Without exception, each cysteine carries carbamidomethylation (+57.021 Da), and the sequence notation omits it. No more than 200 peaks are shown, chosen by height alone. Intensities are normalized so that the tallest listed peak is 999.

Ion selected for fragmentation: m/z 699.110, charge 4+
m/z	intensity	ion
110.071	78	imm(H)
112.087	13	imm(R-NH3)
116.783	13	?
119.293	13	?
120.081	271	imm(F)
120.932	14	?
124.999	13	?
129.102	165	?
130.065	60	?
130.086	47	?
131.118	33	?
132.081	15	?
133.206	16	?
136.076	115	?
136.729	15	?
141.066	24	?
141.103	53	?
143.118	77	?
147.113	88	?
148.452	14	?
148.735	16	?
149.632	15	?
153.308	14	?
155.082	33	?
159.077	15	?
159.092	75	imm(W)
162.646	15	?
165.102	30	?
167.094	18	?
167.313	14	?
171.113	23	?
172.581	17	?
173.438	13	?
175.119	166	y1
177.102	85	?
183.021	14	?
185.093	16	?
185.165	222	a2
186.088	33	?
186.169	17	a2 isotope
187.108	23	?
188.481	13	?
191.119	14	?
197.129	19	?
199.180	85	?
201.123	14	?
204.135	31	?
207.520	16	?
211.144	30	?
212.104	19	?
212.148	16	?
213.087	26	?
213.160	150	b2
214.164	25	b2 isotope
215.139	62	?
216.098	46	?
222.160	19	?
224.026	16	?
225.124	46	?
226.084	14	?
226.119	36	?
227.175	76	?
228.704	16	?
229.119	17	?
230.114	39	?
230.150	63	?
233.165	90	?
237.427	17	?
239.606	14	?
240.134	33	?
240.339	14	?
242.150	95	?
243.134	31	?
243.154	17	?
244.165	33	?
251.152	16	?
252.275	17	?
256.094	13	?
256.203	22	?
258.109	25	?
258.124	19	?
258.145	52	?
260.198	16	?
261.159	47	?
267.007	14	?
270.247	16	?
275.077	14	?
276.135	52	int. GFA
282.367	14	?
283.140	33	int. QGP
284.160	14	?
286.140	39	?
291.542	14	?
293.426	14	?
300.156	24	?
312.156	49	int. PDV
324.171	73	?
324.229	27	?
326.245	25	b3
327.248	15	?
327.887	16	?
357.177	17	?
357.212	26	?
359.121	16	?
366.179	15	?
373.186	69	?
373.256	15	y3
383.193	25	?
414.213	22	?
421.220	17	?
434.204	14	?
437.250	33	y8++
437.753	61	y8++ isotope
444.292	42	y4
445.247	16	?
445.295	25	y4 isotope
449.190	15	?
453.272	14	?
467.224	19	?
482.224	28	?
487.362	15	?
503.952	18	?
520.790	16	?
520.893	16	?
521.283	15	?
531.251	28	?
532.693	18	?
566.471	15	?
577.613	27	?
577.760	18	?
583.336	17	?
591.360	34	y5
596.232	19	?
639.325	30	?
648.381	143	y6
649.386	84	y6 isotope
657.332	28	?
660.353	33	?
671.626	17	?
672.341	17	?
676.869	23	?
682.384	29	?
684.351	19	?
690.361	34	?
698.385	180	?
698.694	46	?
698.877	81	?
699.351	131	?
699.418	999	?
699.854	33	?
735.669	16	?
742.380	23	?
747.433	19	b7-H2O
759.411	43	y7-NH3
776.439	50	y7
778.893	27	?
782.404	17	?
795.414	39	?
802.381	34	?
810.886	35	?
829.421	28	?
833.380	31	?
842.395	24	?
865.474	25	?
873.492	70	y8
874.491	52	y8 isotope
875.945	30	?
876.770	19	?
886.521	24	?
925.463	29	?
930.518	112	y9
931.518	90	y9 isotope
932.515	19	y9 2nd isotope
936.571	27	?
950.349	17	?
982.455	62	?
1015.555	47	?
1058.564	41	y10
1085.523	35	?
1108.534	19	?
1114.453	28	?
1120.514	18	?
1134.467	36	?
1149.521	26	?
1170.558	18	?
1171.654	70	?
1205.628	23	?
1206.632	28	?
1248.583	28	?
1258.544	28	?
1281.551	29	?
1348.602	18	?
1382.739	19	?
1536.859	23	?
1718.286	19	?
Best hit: VILQPDVHPGNCWAFQGPQGFAVVR selected as M+1
Confidence: 90%
Molecular formula: C128H190N36O33S
Intensity explained: 26%
Bond coverage: 11 of 24
Protein: SUN domain-containing protein 2 (SUN2, Q9UH99)
Protein's organism: Homo sapiens
Observed mass: 2792.411 Da (M+1 peak)
Order not shown by the fragments: V1-I2, Q4-F15

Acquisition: The origin of the sample is Homo sapiens. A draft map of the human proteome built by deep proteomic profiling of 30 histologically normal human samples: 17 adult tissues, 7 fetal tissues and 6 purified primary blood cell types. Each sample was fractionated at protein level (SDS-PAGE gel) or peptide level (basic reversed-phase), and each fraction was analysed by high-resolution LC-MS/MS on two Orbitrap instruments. The sample: clinical group: histologically normal; time: adult; material: B cells; extract: SDS-PAGE gel protein fractionation; method: gel fractionation, LTQ Orbitrap Elite; fraction: 08. Protease used: trypsin. The spectra were recorded with HCD fragmentation.